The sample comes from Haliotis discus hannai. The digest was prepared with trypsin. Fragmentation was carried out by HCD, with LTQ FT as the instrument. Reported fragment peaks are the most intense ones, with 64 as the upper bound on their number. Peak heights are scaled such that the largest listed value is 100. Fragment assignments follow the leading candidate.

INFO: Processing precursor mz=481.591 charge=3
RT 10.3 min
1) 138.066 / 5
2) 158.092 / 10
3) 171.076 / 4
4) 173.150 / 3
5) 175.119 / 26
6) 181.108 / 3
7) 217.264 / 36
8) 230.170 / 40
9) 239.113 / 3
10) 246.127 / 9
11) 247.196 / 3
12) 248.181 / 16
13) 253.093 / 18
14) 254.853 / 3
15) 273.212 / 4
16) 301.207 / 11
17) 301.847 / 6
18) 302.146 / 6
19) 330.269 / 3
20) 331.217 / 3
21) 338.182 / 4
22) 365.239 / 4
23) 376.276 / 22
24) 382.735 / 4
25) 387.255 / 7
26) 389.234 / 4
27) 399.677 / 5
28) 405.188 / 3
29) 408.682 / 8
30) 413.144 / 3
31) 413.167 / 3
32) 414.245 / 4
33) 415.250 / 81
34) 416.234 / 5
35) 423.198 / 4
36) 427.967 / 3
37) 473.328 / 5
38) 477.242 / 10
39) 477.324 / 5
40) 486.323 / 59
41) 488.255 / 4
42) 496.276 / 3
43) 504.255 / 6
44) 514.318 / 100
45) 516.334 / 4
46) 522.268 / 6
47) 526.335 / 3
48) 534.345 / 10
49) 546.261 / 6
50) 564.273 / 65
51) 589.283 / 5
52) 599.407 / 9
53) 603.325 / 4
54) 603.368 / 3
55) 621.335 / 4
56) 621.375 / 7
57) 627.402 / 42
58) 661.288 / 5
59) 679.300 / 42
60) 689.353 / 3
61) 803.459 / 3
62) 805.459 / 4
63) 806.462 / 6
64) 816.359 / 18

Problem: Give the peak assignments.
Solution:
mz,ion
175.119,y1 +R
477.242,y5
564.273,y6 +S
679.300,y7 +D
816.359,y8 +H
408.682,y8^2+
301.207,b1 +[+229.1629]-A
415.250,b2 +N
514.318,b3 +V
627.402,b4 +I
382.735,b5^2+ +H
158.092,y1-NH3
302.146,y3-NH3
546.261,y6-H2O
661.288,y7-H2O
399.677,y8-H2O^2+
273.212,a1
387.255,a2
486.323,a3
599.407,a4
253.093,int(HD)
230.170,whole tag

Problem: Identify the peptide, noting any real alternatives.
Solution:
* [+229.1629]-ANVIHDSGTGSR (prob. 99%)

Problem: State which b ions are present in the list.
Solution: b1, b2, b3, b4 and b5.

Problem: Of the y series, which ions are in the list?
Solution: y1, y5, y6, y7 and y8.

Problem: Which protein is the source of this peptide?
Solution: Hemocyanin type 1 (A0A7R6RYX0), residues 1249 to 1260.